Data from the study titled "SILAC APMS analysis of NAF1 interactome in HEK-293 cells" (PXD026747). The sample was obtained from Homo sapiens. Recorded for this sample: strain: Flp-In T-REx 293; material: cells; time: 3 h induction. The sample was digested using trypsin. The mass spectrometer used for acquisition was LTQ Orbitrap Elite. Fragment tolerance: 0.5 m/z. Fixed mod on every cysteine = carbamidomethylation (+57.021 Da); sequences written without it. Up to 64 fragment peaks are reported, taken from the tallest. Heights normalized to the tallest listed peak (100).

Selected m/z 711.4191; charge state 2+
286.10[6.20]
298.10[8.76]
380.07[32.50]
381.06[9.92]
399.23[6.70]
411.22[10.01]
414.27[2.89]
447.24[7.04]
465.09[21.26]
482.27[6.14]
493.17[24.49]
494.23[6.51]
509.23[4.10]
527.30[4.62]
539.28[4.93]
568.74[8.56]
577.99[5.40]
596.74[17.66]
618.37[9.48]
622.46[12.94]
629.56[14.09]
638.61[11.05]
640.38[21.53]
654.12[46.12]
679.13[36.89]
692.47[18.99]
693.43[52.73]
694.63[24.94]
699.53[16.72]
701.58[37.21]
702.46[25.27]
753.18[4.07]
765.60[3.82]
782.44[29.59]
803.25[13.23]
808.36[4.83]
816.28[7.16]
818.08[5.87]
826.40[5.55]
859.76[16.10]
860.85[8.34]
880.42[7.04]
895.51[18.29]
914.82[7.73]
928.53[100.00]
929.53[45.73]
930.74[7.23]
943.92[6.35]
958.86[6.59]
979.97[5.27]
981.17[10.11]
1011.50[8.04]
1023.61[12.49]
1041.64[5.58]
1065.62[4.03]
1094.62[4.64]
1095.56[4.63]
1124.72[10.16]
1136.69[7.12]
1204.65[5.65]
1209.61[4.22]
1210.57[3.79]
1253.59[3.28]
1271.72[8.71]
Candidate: SVVLQLADGQIFK(+4.03)
Confidence: high
Mods: a SILAC label on K13; Calculated mass: 1420.8228 Da; Error: +0.6 ppm; Explained intensity: 27%; Bonds covered: 10 of 12; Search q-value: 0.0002; Protein match: Elongator complex protein 1 (ELP1, O95163); Location: 568-580; Taxon: Homo sapiens; Neutral mass: 1420.824 Da
Ions assigned: 298.10 y2+, 411.22 y3+, 539.28 y4+, 782.44 y7+, 895.51 y8+, 1023.61 y9+, 1136.69 y10+, 618.37 y11++, 286.10 b3+, 399.23 b4+, 527.30 b5+, 640.38 b6+, 826.40 b8+, 1011.50 b10+, 1124.72 b11+, 1271.72 b12+, 509.23 b5-H2O+, 622.46 b6-H2O+, 693.43 b7-H2O+